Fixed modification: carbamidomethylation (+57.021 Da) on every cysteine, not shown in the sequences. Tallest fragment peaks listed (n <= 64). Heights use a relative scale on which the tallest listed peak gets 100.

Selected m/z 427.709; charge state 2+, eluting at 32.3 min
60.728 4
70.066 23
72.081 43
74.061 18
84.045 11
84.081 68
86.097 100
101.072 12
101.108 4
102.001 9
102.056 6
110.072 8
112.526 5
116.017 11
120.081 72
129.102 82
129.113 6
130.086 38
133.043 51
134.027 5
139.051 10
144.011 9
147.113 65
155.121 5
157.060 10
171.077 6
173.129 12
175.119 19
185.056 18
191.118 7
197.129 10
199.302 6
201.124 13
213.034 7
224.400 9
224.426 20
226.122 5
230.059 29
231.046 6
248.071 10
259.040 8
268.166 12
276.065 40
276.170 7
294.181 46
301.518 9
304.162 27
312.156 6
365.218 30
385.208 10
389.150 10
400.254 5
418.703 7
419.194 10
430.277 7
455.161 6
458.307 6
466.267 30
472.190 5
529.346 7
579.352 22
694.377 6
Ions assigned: 74.061 [imm. T], 84.081 [imm. K-NH3], 86.097 [imm. L/I], 101.108 [imm. K], 120.081 [imm. F], 129.102 [y1-H2O], 130.086 [y1-NH3], 133.043 [a1], 147.113 [y1], 248.071 [a2], 276.065 [b2], 276.170 [y2-H2O], 294.181 [y2], 365.218 [y3], 389.150 [b3], 418.703 [precursor-H2O++], 419.194 [precursor-NH3++], 466.267 [y4], 472.190 [b4-H2O], 579.352 [y5], 694.377 [y6]
Call: CDLTAFK
Match confidence: 99%
Modifications: only the fixed ones
Molecular formula: C37H59N9O12S
Calculated mass: 853.4004 Da
Intensity explained: 62%
Cleavages seen: 6 of 6
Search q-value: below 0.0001
Source protein: DUF6421 family protein (OGH68_04270, A0ABY6I411)
Residues: 285-291
Protein's organism: Streptomyces peucetius
Observed mass: 853.403 Da
Residues the ladder does not order: none

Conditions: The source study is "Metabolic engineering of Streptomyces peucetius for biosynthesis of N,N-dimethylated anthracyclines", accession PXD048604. The sample is from Streptomyces peucetius subsp. caesius. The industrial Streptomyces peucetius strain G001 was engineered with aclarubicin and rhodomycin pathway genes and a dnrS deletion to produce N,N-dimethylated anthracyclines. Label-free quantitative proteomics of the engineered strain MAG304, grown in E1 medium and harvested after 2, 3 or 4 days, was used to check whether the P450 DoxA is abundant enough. Proteolytic enzyme: trypsin. Acquisition: HCD on Q Exactive HF.